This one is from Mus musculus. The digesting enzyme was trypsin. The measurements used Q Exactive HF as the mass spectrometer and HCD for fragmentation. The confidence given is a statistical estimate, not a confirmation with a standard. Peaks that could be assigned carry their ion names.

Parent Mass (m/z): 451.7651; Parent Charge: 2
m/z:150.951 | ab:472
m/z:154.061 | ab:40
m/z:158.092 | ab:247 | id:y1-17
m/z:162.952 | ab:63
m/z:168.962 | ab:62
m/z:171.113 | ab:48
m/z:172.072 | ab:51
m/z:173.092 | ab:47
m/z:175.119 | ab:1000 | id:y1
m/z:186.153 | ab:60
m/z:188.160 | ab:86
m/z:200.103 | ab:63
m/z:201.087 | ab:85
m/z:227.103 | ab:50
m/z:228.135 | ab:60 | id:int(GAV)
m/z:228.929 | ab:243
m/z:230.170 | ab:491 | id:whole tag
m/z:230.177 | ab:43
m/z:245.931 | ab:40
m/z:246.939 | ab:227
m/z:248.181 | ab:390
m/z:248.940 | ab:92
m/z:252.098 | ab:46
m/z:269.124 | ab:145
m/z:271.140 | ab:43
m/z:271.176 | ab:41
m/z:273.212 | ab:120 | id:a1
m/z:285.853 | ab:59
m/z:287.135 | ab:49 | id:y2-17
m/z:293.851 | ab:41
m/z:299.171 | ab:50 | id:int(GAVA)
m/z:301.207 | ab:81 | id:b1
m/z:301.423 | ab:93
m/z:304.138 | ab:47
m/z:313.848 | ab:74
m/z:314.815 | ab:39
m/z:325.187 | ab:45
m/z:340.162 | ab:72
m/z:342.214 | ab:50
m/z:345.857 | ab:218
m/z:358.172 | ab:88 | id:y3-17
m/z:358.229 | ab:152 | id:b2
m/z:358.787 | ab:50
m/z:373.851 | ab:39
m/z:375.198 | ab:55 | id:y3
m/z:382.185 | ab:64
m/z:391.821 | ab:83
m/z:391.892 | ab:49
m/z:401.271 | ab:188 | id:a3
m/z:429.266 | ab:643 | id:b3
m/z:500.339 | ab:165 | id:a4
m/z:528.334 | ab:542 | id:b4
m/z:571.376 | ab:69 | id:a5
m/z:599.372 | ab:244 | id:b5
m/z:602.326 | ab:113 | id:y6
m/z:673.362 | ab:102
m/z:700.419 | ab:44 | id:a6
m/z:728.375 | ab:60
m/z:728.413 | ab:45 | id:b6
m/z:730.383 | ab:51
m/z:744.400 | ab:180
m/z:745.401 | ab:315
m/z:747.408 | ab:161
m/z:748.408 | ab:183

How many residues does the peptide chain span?
A total of 7 residues.

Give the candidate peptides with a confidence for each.
(tmt)-AGAVAER, 0.99

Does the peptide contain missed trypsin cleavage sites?
None present.